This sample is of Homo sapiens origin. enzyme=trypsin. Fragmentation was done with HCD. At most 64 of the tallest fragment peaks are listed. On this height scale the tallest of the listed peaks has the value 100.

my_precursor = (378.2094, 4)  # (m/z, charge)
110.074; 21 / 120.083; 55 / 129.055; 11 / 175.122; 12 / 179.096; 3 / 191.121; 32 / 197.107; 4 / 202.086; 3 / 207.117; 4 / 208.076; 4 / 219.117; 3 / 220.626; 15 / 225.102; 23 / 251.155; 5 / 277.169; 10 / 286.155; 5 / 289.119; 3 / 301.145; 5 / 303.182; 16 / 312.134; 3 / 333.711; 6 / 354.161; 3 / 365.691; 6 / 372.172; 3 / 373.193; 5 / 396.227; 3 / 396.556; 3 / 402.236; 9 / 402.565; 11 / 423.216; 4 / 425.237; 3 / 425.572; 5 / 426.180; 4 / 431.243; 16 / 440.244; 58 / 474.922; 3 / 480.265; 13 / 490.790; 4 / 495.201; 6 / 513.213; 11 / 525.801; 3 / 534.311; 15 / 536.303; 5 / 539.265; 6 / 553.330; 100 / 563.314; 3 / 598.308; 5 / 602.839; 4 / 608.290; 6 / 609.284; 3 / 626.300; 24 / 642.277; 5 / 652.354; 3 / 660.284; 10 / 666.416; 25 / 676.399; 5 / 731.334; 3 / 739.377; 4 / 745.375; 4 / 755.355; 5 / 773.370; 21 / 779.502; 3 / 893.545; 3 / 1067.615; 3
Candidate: AFSHRGSLTLHQR
Estimated confidence: 90%
Elemental formula: C65H104N24O18
Theoretical neutral mass: 1508.7960 Da
Error: +8.2 ppm
Explained intensity: 64%
Observed mass: 1508.808 Da
Stretches of unproven order: R5-L8
Fragment matches: 110.074 immonium H | 120.083 immonium F | 175.122 y1 | 191.121 a2 | 197.107 SH-CO internal | 219.117 b2 | 220.626 y3++ | 225.102 SH internal | 251.155 LH internal | 277.169 y4++ | 286.155 b8+++ | 303.182 y2 | 354.161 FSH-H2O internal | 372.172 FSH internal | 402.236 y10+++ | 423.216 y3-NH3 | 431.243 y11+++ | 440.244 y3 | 480.265 y12+++ | 525.801 y9-NH3++ | 534.311 y9++ | 536.303 y4-NH3 | 553.330 y4 | 602.839 y10++ | 1067.615 y9